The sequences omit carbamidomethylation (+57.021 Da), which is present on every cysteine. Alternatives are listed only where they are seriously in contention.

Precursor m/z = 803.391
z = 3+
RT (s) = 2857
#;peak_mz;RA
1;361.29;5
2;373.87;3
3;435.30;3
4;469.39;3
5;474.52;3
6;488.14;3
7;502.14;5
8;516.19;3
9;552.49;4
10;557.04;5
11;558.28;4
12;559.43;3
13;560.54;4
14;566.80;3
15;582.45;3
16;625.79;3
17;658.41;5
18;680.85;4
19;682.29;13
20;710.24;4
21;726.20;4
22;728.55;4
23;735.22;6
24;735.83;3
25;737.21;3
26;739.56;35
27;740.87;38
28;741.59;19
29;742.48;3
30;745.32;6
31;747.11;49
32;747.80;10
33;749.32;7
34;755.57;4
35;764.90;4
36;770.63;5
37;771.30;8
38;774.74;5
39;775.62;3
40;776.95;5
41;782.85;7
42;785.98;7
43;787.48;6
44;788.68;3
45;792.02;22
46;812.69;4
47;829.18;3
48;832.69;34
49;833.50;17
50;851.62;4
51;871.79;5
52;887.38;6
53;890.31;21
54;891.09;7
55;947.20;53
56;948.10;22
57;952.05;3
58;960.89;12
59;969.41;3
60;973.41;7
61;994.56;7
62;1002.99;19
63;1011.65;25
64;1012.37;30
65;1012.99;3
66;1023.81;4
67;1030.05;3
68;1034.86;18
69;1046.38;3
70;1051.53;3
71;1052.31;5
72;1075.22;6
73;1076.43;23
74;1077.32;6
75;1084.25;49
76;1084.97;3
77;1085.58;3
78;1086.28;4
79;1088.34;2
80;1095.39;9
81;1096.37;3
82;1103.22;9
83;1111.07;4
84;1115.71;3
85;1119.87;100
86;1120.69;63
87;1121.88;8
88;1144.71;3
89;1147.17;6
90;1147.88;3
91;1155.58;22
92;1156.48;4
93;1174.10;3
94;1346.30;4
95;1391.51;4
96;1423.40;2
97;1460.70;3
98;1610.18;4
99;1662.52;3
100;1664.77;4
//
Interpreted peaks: 361.29 [y2] | 682.29 [y11^2] | 739.56 [y12^2] | 832.69 [y13^2] | 890.31 [y14^2] | 947.20 [y15^2] | 1011.65 [y16^2] | 1076.43 [y17^2] | 1119.87 [y18^2] | 516.19 [b5] | 745.32 [b7] | 1046.38 [b9] | 747.80 [b13^2] | 740.87 [y18-18^3]
Peptide call: VASEENDWDLNYGEIAKIWR
Confidence: firm, 99%
Elemental formula: C108H158N28O35
Theoretical neutral mass: 2407.1444 Da
Intensity explained: 36%
Backbone bonds with an ion: 10 of 19
Source protein: 6-phosphogluconate dehydrogenase, decarboxylating (C8U37_10721, A0A2T5ILF1)
Protein positions: 345-364
Taxon: Trichococcus patagoniensis
Neutral mass: 2407.151 Da
Stretches of unproven order: V1-A2, L10-G13, E14-I18, W19-R20

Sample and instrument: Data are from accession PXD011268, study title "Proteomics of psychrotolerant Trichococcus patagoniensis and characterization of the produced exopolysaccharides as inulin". Source species: Trichococcus patagoniensis. Sample details: strain: DSM 18806T; material: cells; treatment: growth at 30 °C; extract: French press lysate, in-gel tryptic digest; fraction: gel slice b. Protease: trypsin. Measured on LTQ Orbitrap (CID). Fragment masses are of low resolution, good to about 0.5 m/z.